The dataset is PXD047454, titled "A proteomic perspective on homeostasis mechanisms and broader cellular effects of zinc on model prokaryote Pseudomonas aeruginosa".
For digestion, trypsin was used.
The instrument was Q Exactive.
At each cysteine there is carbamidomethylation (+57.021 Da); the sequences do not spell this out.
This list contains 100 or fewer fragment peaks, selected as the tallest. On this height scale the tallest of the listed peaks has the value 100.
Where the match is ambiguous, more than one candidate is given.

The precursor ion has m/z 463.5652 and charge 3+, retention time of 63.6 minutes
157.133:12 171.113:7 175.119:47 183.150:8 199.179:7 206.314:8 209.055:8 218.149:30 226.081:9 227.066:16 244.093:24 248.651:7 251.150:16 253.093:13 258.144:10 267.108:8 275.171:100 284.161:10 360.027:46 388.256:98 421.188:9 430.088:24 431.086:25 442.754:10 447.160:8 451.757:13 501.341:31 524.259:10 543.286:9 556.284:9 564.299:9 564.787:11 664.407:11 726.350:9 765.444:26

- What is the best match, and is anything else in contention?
  1. DQQDHTYILGAK (confidence 99%)

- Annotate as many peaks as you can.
  275.171 (y3), 388.256 (y4), 501.341 (y5), 218.149 (y2), 765.444 (y7), 244.093 (b2), 227.066 (b2-NH3), 451.757 (y8++), 253.093 (internal DH), 664.407 (y6), 564.787 (y10-NH3++), 258.144 (y3-NH3), 442.754 (y8-H2O++), 226.081 (b2-H2O), 564.299 (y10-H2O++), 171.113 (internal LG)